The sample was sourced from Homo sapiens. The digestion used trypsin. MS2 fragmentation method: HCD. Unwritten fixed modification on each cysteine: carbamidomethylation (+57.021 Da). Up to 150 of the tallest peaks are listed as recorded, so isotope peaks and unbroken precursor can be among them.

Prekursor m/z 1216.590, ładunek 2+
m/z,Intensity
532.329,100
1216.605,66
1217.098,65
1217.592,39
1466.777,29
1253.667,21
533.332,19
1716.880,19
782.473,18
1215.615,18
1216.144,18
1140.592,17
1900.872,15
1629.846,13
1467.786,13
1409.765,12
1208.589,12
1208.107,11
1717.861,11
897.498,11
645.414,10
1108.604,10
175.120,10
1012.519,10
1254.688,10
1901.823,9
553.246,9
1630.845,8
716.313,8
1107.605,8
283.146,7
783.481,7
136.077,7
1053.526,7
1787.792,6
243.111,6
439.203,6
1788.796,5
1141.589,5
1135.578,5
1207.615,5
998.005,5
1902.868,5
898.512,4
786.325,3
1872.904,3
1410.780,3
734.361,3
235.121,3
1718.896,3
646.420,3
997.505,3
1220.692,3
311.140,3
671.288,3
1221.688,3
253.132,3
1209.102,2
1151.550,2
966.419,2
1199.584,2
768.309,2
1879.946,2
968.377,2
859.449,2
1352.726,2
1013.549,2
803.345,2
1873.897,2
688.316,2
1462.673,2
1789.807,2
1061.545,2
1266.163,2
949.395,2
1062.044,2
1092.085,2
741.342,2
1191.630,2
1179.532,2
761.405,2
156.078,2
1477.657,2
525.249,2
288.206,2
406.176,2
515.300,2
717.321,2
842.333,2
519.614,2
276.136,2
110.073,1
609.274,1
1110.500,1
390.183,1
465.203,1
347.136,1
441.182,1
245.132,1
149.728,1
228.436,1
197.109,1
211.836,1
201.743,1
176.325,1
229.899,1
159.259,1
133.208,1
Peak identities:
175.120	y1
288.206	y2
532.329	y4
645.414	y5
782.473	y6
897.498	y7
1012.519	y8
1140.592	y9
1253.667	y10
1352.726	y11
1409.765	y12
1466.777	y13
1629.846	y14
1716.880	y15
1879.946	y16
997.505	y17²⁺
1061.545	y18²⁺
311.140	b2
439.203	b3
553.246	b4
716.313	b5
803.345	b6
966.419	b7
1179.532	b10
1787.792	b15
1900.872	b16
515.300	y4-NH3
786.325	b6-NH3
949.395	b7-NH3
283.146	a2
525.249	a4
688.316	a5
1207.615	precursor-H2O²⁺
1208.107	precursor-NH3²⁺
1216.605	precursor²⁺
243.111	int(QN)
245.132	int(PF)
276.136	int(FQ)
390.183	int(FQN)
406.176	int(QNY)
110.073	immonium H
136.077	immonium Y
533.332	y4 13C
646.420	y5 13C
717.321	b5 13C
783.481	y6 13C
998.005	y17²⁺ 13C
1062.044	y18²⁺ 13C
1141.589	y9 13C
1217.098	precursor²⁺ 13C
1217.592	precursor²⁺ 13C2
1410.780	y12 13C
1467.786	y13 13C
1630.845	y14 13C
1788.796	b15 13C
1789.807	b15 13C2
Proposed peptides:
- YFQNYSYGGVIQDDHIPFLR (99%)
Share of listed intensity explained: 77%
Species: Homo sapiens
Precursor neutral mass: 2431.165 Da